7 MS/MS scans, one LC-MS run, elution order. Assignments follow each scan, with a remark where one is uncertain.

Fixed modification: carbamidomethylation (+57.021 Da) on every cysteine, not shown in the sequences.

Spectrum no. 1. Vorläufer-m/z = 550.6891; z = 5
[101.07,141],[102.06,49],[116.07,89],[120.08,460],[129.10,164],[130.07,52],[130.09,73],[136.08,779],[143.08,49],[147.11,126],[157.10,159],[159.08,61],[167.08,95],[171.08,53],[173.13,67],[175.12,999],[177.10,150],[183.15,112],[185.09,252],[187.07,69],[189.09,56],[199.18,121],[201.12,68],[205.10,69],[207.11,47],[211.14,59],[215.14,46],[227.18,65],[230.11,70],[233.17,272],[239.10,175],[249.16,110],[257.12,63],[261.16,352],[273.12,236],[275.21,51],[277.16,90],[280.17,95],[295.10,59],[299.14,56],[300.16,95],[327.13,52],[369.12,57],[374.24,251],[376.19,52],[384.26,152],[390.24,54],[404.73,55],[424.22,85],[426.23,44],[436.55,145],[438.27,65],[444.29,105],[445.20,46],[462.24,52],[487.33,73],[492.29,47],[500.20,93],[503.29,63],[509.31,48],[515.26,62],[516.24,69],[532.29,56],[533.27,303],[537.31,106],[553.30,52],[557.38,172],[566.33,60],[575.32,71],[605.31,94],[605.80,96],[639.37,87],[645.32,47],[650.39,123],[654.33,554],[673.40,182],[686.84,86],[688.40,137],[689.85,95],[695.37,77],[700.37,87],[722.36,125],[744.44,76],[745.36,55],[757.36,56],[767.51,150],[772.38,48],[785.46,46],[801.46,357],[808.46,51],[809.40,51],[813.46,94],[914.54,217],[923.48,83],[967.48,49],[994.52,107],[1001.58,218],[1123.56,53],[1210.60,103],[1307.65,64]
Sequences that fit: {"LFLIYYISTQQAPSEADLEQYKK at M+1": 0.90}
Annotated peaks: 101.07 [imm(Q)]; 102.06 [imm(E)]; 120.08 [imm(F)]; 129.10 [y1-18]; 130.09 [y1-17]; 136.08 [imm(Y)]; 147.11 [y1]; 233.17 [a2]; 261.16 [b2]; 275.21 [y2]; 300.16 [internal ADL]; 374.24 [b3]; 390.24 [internal LIY]; 404.73 [y6^2]; 436.55 [y11^3]; 438.27 [y3]; 445.20 [internal STQQ]; 487.33 [b4]; 500.20 [internal PSEAD]; 537.31 [internal FLIY]; 553.30 [internal LIYY]; 566.33 [y4]; 605.80 [y10^2]; 645.32 [y11-18^2]; 650.39 [b5]; 654.33 [y11^2]; 689.85 [y12^2]; 695.37 [y5]; 745.36 [y13-17^2]; 785.46 [a6]; 808.46 [y6]; 809.40 [y14-17^2]; 813.46 [b6]; 923.48 [y7]; 994.52 [y8]; 1123.56 [y9]; 1210.60 [y10]; 1307.65 [y11]

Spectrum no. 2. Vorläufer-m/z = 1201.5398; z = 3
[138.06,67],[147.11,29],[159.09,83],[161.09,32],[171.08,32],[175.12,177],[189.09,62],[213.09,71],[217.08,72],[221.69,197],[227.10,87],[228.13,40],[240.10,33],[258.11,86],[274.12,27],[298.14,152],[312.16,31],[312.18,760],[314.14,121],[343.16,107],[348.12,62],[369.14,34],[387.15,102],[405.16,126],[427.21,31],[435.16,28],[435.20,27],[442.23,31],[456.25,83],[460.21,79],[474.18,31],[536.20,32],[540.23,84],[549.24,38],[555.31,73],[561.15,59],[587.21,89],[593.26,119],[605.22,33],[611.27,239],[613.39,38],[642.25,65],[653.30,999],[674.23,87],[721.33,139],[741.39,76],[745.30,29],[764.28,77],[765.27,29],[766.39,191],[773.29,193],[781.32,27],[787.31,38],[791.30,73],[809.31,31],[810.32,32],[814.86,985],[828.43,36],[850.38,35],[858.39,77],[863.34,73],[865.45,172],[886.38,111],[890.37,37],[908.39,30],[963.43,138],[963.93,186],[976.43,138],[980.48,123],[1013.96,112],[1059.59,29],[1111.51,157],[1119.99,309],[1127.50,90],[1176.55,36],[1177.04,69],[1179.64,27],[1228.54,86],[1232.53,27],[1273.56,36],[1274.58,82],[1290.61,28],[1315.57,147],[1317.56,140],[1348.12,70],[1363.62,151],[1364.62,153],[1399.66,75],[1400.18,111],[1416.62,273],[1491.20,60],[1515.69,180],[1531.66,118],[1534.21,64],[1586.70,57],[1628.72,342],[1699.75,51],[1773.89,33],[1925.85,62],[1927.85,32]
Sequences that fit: {"TSSEMSWVDLNIPDTPEAPPCYMDVIPEDHR at M+1": 0.80, "TSSEMSWVDLN[+0.9840]IPDTPEAPPCYMDVIPEDHR": 0.10}
Annotated peaks, taking the likeliest candidate: 159.09 [imm(W)]; 161.09 [a2]; 171.08 [b2-18]; 175.12 [y1]; 189.09 [b2]; 213.09 [internal PD]; 217.08 [internal SE]; 227.10 [internal PE]; 228.13 [internal LN]; 258.11 [b3-18]; 274.12 [internal SW]; 298.14 [internal PEA]; 312.18 [y2]; 314.14 [internal PDT]; 343.16 [internal DLN]; 348.12 [internal SEM]; 387.15 [b4-18]; 405.16 [b4]; 427.21 [y3]; 435.16 [internal SSEM]; 442.23 [internal VDLN]; 456.25 [internal DLNI]; 536.20 [b5]; 540.23 [internal PDTPE]; 605.22 [b6-18]; 611.27 [internal PDTPEA]; 653.30 [y5]; 764.28 [internal PPCYMD]; 781.32 [a7]; 791.30 [b7-18]; 809.31 [b7]; 810.32 [b7+i]; 814.86 [y13^2]; 850.38 [y14^2]; 865.45 [y7]; 890.37 [b8-18]; 963.43 [y16^2]; 963.93 [y16^2+i]; 980.48 [y8]; 1013.96 [y17^2]; 1119.99 [y19^2]; 1176.55 [y20^2]; 1177.04 [y20^2+i]; 1232.53 [b11-18]; 1274.58 [y10]; 1363.62 [b12]; 1364.62 [b12+i]; 1531.66 [y12]; 1628.72 [y13]; 1699.75 [y14]; 1925.85 [y16]

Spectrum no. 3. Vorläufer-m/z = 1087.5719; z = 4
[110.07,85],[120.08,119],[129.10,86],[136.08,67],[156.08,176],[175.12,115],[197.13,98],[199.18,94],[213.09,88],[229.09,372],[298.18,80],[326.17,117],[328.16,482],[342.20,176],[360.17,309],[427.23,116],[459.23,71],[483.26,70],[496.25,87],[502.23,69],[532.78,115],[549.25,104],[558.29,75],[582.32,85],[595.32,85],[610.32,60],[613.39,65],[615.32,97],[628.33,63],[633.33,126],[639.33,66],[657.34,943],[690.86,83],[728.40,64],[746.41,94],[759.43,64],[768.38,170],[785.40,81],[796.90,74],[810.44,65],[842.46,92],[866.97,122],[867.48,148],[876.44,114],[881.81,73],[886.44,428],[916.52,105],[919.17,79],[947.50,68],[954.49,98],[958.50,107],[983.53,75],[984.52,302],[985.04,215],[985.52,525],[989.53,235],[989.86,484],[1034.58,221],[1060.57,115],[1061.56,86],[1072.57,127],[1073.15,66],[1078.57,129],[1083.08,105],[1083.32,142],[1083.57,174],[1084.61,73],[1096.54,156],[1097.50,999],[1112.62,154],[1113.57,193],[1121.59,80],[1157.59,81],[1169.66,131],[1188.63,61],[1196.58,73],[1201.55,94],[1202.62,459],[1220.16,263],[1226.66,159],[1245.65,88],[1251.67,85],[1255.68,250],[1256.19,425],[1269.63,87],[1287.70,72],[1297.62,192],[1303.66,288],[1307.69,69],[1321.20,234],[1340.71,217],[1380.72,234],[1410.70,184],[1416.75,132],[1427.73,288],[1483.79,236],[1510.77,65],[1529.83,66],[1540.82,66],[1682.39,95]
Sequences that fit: {"NNVVSVNKEPVAEPDIMATNGVVHVITNVLQPPANRPQER at M+1": 0.90}
Annotated peaks: 110.07 [imm(H)]; 175.12 [y1]; 229.09 [b2]; 326.17 [internal EPV]; 328.16 [b3]; 427.23 [b4]; 496.25 [b5-18]; 532.78 [y9^2]; 595.32 [b6-18]; 690.86 [b13^2]; 796.90 [b15^2]; 810.44 [y14^2]; 866.97 [y15^2]; 867.48 [y15^2+i]; 916.52 [y16^2]; 984.52 [b9]; 985.04 [y17^2]; 985.52 [b9+i]; 989.53 [y27^3]; 989.86 [y27^3+i]; 1034.58 [y18^2]; 1112.62 [y20^2]; 1121.59 [y31^3]; 1220.16 [y22^2]; 1251.67 [b12]; 1255.68 [y23^2]; 1256.19 [y23^2+i]; 1287.70 [y11-18]; 1321.20 [y24^2]; 1380.72 [b13]; 1483.79 [y27^2]

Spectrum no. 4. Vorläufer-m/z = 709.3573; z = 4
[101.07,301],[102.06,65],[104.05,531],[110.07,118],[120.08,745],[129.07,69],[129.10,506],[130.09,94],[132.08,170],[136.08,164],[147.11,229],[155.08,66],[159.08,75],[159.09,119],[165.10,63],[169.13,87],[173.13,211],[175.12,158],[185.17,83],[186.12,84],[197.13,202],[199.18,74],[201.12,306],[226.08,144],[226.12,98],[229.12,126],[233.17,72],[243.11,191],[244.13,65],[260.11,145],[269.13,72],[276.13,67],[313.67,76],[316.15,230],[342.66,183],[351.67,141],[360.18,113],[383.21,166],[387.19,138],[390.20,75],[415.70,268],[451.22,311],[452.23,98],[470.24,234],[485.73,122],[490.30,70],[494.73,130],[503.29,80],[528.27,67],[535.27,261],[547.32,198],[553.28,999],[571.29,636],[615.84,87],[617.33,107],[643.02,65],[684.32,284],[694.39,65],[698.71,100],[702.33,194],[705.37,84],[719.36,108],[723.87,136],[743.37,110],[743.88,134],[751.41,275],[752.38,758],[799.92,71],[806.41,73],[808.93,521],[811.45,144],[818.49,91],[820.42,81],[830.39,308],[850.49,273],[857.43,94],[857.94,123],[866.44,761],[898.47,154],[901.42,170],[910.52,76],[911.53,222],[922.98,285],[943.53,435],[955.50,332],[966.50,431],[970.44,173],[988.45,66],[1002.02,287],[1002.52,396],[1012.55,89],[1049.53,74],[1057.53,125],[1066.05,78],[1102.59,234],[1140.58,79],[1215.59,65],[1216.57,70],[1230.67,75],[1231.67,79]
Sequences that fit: {"[+42.0106]-VGWSTMQASLDLGTDKFGFGFGGTGKK": 0.90}
Annotated peaks: 101.07 [imm(Q)]; 104.05 [imm(M)]; 120.08 [imm(F)]; 129.10 [y1-18]; 130.09 [y1-17]; 147.11 [y1]; 159.09 [imm(W)]; 316.15 [internal SLD]; 387.19 [internal ASLD]; 490.30 [y5]; 547.32 [y6]; 615.84 [y12^2]; 694.39 [y7]; 723.87 [y14^2]; 743.37 [y15-18^2]; 743.88 [y15-17^2]; 751.41 [y8]; 752.38 [y15^2]; 799.92 [y16-18^2]; 808.93 [y16^2]; 857.43 [y17-18^2]; 857.94 [y17-18^2+i]; 866.44 [y17^2]; 898.47 [y9]; 922.98 [y18^2]; 955.50 [y10]; 966.50 [y19^2]; 1002.02 [y20^2]; 1002.52 [y20^2+i]; 1057.53 [y21-17^2]; 1066.05 [y21^2]; 1230.67 [y12]; 1231.67 [y12+i]

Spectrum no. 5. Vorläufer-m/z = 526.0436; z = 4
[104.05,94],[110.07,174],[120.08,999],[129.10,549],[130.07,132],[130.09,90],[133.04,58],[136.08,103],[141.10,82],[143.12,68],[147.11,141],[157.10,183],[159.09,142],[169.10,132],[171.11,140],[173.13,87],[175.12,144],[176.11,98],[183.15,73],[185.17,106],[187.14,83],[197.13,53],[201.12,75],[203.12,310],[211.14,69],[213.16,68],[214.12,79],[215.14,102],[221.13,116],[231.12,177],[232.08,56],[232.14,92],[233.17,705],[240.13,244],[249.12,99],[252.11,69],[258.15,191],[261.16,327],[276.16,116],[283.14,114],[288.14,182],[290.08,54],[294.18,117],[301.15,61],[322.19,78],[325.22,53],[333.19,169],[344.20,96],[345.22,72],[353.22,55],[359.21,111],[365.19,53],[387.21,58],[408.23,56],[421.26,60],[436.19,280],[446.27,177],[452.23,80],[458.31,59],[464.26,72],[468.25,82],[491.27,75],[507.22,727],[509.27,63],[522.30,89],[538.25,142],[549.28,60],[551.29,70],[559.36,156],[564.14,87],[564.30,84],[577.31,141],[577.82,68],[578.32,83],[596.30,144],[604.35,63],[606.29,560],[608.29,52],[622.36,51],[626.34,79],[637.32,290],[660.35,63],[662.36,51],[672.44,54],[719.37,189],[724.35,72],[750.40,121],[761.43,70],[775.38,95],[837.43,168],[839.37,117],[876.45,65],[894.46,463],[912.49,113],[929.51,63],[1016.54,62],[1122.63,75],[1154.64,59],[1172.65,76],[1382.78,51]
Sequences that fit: {"FIFTLVGGHISPLLVACEK": 0.99}
Annotated peaks: 110.07 [imm(H)]; 120.08 [imm(F)]; 129.10 [y1-18]; 130.09 [y1-17]; 133.04 [imm(C(cam))]; 143.12 [internal VA-28]; 147.11 [y1]; 157.10 [internal VG]; 171.11 [internal VA]; 173.13 [internal IS-28]; 183.15 [internal PL-28]; 185.17 [internal LV-28]; 187.14 [internal TL-28]; 197.13 [internal TL-18]; 201.12 [internal IS]; 211.14 [internal PL]; 213.16 [internal LV]; 214.12 [internal VGG]; 215.14 [internal TL]; 221.13 [internal FT-28]; 232.08 [internal AC]; 233.17 [a2]; 249.12 [internal FT]; 252.11 [internal GGH]; 258.15 [y2-18]; 261.16 [b2]; 276.16 [y2]; 290.08 [internal CE]; 365.19 [internal GGHI]; 408.23 [b3]; 436.19 [y3]; 491.27 [b4-18]; 507.22 [y4]; 509.27 [b4]; 577.82 [b11-18^2]; 578.32 [b11-18^2+i]; 604.35 [b5-18]; 606.29 [y5]; 622.36 [b5]; 662.36 [y12^2]; 719.37 [y6]; 912.49 [y8-17]; 929.51 [y8]; 1016.54 [y9]; 1154.64 [b11-18]; 1172.65 [b11]; 1382.78 [b13]
Looks chimeric with: MVGVPAALDM[+15.9949]MLTGR [z=3] - 175.12 [y1]; 231.12 [b2]; 232.14 [y2]; 288.14 [b3]; 333.19 [y3]; 387.21 [b4]; 446.27 [y4]; 577.31 [y5]; 724.35 [y6]; 839.37 [y7]

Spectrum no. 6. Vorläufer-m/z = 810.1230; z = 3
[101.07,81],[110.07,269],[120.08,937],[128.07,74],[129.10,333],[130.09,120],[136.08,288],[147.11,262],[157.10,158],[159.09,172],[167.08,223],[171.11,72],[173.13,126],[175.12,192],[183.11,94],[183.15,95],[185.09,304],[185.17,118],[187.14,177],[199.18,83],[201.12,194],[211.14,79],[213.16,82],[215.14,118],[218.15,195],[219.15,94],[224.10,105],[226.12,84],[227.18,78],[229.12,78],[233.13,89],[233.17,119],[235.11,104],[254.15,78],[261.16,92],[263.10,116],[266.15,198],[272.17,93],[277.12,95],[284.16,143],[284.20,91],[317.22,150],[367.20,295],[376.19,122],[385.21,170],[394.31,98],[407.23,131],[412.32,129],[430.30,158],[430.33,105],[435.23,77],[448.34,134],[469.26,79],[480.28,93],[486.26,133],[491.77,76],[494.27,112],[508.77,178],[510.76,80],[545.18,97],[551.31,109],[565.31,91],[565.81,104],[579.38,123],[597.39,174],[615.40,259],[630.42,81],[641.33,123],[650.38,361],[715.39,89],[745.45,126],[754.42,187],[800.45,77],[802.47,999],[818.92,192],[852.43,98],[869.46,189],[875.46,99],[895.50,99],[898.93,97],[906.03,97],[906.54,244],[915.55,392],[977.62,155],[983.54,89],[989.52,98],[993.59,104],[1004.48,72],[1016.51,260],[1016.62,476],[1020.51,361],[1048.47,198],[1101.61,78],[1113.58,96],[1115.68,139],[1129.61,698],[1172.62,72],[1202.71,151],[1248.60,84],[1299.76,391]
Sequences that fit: {"DKHLFIDFLPSVTLGDTVLVAK": 0.99}
Annotated peaks: 110.07 [imm(H)]; 120.08 [imm(F)]; 129.10 [y1-18]; 130.09 [y1-17]; 147.11 [y1]; 157.10 [internal PS-28]; 167.08 [internal PS-18]; 171.11 [internal LG]; 183.15 [internal LP-28]; 185.09 [internal PS]; 185.17 [internal VL-28]; 187.14 [internal TL-28]; 201.12 [y2-17]; 211.14 [internal LP]; 213.16 [internal VL]; 215.14 [internal TL]; 218.15 [y2]; 226.12 [b2-18]; 229.12 [internal ID]; 233.17 [internal LF-28]; 235.11 [internal DF-28]; 261.16 [internal LF]; 263.10 [internal DF]; 266.15 [internal PSV-18]; 284.16 [internal PSV]; 284.20 [internal LVA]; 317.22 [y3]; 376.19 [internal FID]; 385.21 [internal PSVT]; 430.30 [y4]; 435.23 [b7^2]; 494.27 [b4]; 508.77 [b8^2]; 565.31 [b9^2]; 565.81 [b9^2+i]; 630.42 [y6]; 650.38 [y13^2]; 745.45 [y7]; 754.42 [b6]; 802.47 [y8]; 852.43 [b7-17]; 869.46 [b7]; 915.55 [y9]; 1101.61 [a9]; 1115.68 [y11]; 1129.61 [b9]; 1202.71 [y12]; 1299.76 [y13]

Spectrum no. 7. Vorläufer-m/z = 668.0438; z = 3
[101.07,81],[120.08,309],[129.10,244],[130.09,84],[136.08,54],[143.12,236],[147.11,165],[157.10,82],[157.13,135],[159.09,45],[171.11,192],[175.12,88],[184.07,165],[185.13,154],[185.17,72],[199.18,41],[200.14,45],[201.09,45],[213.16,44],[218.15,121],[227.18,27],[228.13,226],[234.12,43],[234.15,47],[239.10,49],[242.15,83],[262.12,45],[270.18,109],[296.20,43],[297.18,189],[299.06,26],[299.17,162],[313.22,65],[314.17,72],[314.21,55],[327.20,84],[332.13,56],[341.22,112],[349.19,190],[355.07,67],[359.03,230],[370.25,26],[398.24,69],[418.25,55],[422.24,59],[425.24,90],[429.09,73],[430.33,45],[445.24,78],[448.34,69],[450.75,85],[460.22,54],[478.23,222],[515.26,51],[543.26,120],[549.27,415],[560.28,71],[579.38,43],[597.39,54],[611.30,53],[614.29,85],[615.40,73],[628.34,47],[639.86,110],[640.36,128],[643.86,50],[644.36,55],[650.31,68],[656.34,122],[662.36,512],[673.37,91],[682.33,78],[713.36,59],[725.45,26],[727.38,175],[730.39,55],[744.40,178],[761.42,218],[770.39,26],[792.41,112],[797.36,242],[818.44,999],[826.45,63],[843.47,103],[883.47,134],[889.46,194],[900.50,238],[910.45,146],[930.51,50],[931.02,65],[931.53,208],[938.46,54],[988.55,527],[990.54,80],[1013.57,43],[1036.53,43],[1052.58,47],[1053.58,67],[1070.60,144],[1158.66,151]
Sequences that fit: {"LANFGGLAVGLGLGVLAEMAK at M+1": 0.90}
Annotated peaks: 120.08 [imm(F)]; 129.10 [y1-18]; 130.09 [y1-17]; 143.12 [internal GL-28]; 147.11 [y1]; 157.10 [internal VG]; 157.13 [a2]; 171.11 [internal GL]; 185.13 [b2]; 185.17 [internal VL-28]; 200.14 [y2-18]; 201.09 [internal AE]; 213.16 [internal VL]; 218.15 [y2]; 228.13 [internal GGL]; 234.12 [internal NF-28]; 242.15 [internal GLA]; 262.12 [internal NF]; 270.18 [internal VGL]; 299.17 [b3]; 314.17 [internal LAE]; 327.20 [internal VGLG]; 332.13 [internal AEM]; 341.22 [internal GLAV]; 349.19 [y3]; 460.22 [y4-18]; 478.23 [y4]; 543.26 [b6-17]; 549.27 [y5]; 560.28 [b6]; 656.34 [b7-17]; 662.36 [y6]; 673.37 [b7]; 727.38 [b8-17]; 744.40 [b8]; 761.42 [y7]; 818.44 [y8]; 826.45 [b9-17]; 843.47 [b9]; 883.47 [b10-17]; 900.50 [b10]; 931.53 [y9]; 988.55 [y10]; 1013.57 [b11]; 1052.58 [b12-18]; 1053.58 [b12-17]; 1070.60 [b12]; 1158.66 [y12]

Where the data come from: The sample under study is from Homo sapiens. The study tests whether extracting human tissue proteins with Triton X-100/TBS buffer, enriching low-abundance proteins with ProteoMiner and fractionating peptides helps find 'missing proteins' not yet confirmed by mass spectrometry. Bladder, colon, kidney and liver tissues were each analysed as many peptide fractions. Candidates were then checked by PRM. Sample details: material: bladder tissue; method: LC-MS/MS, Q Exactive HF. Proteins were digested with trypsin. Fragmentation type: HCD.